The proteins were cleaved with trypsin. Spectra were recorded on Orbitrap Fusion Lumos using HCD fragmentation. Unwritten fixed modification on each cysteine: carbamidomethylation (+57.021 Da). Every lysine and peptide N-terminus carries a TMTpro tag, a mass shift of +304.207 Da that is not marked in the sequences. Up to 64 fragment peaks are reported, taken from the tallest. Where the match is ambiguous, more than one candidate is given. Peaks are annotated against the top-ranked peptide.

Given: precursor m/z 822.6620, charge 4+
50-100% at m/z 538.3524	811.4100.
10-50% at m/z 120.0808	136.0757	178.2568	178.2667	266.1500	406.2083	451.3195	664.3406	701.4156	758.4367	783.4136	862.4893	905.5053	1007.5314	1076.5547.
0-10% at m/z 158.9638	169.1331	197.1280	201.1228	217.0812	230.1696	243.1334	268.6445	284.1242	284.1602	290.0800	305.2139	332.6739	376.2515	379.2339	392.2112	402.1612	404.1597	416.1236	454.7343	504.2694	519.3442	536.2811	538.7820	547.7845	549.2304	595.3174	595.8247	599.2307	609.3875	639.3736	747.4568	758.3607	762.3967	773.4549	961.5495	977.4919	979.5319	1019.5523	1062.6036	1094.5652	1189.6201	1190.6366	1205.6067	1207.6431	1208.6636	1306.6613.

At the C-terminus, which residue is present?
K (lysine).

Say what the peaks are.
* 120.0808 = immonium F
* 136.0757 = immonium Y
* 169.1331 = PV-CO internal
* 197.1280 = PV internal
* 201.1228 = SL internal
* 217.0812 = TD internal
* 243.1334 = LE internal
* 266.1500 = PVS-H2O internal
* 284.1602 = PVS internal
* 290.0800 = EC internal
* 305.2139 = cleaved tag
* 376.2515 = b1
* 402.1612 = TDAN internal
* 404.1597 = CSGV internal
* 451.3195 = y1
* 536.2811 = b2
* 538.3524 = y2
* 639.3736 = PVSLLE internal
* 664.3406 = b3
* 701.4156 = y3
* 758.4367 = y4
* 783.4136 = a4
* 811.4100 = b4
* 905.5053 = y5
* 979.5319 = a6
* 1007.5314 = b6
* 1019.5523 = y6
* 1076.5547 = b7-H2O
* 1094.5652 = b7
* 1205.6067 = y8
* 1207.6431 = b8
* 1306.6613 = y9

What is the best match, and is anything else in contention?
ACQFPVSLLEECSGVTDANFGYSK
Posterior probability: 0.99

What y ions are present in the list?
y1, y2, y3, y4, y5, y6, y8 and y9.

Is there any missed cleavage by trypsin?
No, none.

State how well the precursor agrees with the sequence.
The expected m/z is 822.6607, making the error +1.6 ppm.

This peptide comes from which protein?
Sodium/potassium-transporting ATPase subunit beta-3 (Atp1b3, P97370), residues 143 to 166.